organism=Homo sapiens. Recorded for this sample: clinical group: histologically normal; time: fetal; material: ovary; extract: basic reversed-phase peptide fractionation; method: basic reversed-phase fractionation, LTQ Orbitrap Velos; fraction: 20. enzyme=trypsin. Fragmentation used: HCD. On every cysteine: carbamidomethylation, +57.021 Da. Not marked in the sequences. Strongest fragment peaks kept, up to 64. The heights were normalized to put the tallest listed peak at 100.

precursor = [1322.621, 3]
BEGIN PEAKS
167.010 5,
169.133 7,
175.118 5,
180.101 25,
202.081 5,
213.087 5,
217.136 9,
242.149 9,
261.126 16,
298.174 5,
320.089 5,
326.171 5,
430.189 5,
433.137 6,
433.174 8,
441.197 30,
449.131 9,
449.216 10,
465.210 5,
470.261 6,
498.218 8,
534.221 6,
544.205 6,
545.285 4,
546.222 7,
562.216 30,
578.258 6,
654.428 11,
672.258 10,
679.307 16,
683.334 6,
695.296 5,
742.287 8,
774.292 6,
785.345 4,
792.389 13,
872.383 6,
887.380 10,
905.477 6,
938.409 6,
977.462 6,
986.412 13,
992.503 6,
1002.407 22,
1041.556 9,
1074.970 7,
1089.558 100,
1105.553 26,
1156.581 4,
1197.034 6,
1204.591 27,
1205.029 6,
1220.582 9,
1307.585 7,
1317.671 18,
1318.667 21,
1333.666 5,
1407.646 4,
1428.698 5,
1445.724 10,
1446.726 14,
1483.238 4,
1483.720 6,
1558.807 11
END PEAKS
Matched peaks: y4 (449.216); y5 (578.258); y6 (679.307); y7 (792.389); y8 (905.477); y9 (992.503); y10 (1089.558); y10(2+) (545.285); y11 (1204.591); y12 (1317.671); y13 (1445.724); y14 (1558.807); b2 (261.126); b4 (433.174); b5 (562.216); b7 (774.292); b8 (887.380); b9 (1002.407); y13-NH3 (1428.698); b5-CH4SO (498.218); b5-H2O (544.205); b9-CH4SO (938.409); a5 (534.221); internal-SN (202.081); internal-PD (213.087); internal-LQ (242.149); internal-PSL (298.174); internal-M(ox)GD (320.089); internal-PDL (326.171); internal-ESNV (430.189); internal-PDLD (441.197); internal-M(ox)GDE (449.131); internal-LQLD (470.261); internal-PDINKD (683.334); y12 M+1 (1318.667); y13 M+1 (1446.726)
Top hit: LM(ox)GDEPDLDPDINKDFFESNVLQLDPSLLTENGMK
ID confidence: secure
Theoretical neutral mass: 3964.8598 Da; Intensity explained: 68%; Neutral mass: 3964.841 Da